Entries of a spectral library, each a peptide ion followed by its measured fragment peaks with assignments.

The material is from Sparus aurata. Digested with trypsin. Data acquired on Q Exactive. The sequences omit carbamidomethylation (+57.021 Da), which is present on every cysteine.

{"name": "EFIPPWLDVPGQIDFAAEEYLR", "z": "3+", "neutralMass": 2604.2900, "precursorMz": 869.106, "mz": [183.1483, 186.0863, 201.1223, 212.1020, 229.1168, 231.1114, 235.1066, 235.1428, 242.1484, 249.1221, 258.1070, 258.1437, 259.1067, 267.0998, 276.1545, 277.1169, 283.1385, 346.1738, 364.1854, 376.1853, 381.1907, 390.2016, 396.2220, 421.2046, 435.2583, 451.2645, 463.2526, 494.2713, 511.2499, 516.2788, 534.2880, 577.3169, 580.3057, 609.2996, 649.2443, 664.3483, 680.3735, 708.3685, 709.3551, 754.8691, 755.3694, 780.3850, 792.4073, 851.4212, 863.4423, 934.4789, 937.4582, 984.4762, 990.4984, 998.4885, 1035.5265, 1097.5690, 1108.5500, 1113.5151, 1146.5685, 1163.5845, 1210.5746, 1218.6099, 1226.5986, 1294.6218, 1295.6204, 1411.6743, 1423.6724, 1508.7303], "intensity": [111, 127, 211, 156, 160, 149, 114, 124, 108, 737, 172, 119, 207, 123, 112, 840, 718, 324, 133, 117, 234, 120, 108, 154, 150, 188, 110, 189, 389, 110, 167, 112, 269, 937, 129, 293, 206, 765, 341, 227, 247, 768, 318, 648, 640, 450, 159, 114, 261, 714, 517, 256, 244, 999, 120, 172, 106, 188, 348, 106, 172, 123, 112, 557], "label": ["", "int(GQ)", "int(LD-CO)", "", "int(LD)", "", "", "", "int(QI)", "a2", "", "", "b2-H2O", "", "", "b2", "int(PGQ)", "y5-H2O++", "", "int(IDF)", "int(PPW)", "b3", "int(PGQI)", "", "", "y3", "", "int(IPPW)", "int(PGQID)", "", "", "", "y4", "int(PPWLD)", "", "", "", "int(PPWLDV)", "y5", "y13++", "y13++ isotope", "y6", "", "y7", "", "", "", "", "", "b8", "", "b9", "y19++", "y9", "", "", "", "", "y10", "", "", "y12", "", "y13"]}
Match confidence: confident